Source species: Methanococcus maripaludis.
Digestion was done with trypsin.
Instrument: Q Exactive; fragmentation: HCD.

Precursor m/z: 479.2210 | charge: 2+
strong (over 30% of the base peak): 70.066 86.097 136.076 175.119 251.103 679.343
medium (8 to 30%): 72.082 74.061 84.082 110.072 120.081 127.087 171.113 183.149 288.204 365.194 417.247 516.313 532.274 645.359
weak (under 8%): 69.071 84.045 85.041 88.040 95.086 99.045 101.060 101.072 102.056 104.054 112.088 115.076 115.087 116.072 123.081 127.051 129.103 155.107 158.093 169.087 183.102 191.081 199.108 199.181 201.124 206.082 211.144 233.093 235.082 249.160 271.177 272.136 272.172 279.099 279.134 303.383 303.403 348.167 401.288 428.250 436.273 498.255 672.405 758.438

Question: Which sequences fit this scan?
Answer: DYFDEIR
Est. probability: 0.99

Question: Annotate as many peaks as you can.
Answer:
a2: 251.103
immonium L/I: 86.097
y5: 679.343
immonium Y: 136.076
y1: 175.119
y2: 288.204
immonium F: 120.081
y4: 532.274
y3: 417.247
immonium E-H2O: 84.045
b2: 279.099
a1: 88.040
y2-NH3: 271.177
immonium R-NH3: 112.088
immonium E: 102.056
y1-NH3: 158.093

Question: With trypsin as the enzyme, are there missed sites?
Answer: None were missed.

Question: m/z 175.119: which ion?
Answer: m/z 175.119, ion y1, the last residue (R), charge 1+.